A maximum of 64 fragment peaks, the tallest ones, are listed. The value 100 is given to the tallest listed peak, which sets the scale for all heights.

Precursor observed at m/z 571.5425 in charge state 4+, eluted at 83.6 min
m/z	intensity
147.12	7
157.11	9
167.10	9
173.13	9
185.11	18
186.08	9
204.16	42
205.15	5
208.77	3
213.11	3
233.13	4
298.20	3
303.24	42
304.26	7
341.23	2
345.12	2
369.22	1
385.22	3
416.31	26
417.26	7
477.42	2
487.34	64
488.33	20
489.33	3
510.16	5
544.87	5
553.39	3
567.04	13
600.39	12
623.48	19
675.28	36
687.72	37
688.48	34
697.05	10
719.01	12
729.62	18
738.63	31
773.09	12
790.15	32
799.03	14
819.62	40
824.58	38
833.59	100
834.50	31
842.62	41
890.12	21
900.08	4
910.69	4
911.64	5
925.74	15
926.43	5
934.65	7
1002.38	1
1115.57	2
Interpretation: EMADRYDRLLETCSIALVGK
Confidence: firm
Modifications: none; Elemental formula: C97H163N27O32S2; Error: +0.4 ppm; Matched intensity: 55%; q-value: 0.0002; Protein: CTP synthase 1 (CTPS1, P17812); Location: 287-306; Residues the ladder does not order: A3-E11, T12-C13
Ions assigned: y1 +K (147.12); y2 +G (204.16); y3 +V (303.24); y4 +L (416.31); y4²⁺ (208.77); y5 +A (487.34); y6 +I (600.39); y18³⁺ (675.28); y19³⁺ +M (719.01); b11²⁺ (697.05); b13²⁺ +TC (799.03); b14²⁺ +S (842.62); b16²⁺ +IA (934.65); b14-H2O²⁺ (833.59); b15-H2O²⁺ (890.12); b16-H2O²⁺ (925.74); a2 (233.13); b10-H2O²⁺ or b16³⁺ (623.48); y4 iso1 (417.26); y5 iso1 (488.33)

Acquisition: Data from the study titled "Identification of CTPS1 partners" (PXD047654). Taxon: Homo sapiens. Protein cleavage by trypsin. Spectra were acquired by HCD fragmentation; the instrument was Orbitrap Fusion. The fragment scans are low resolution (about ±0.5 m/z).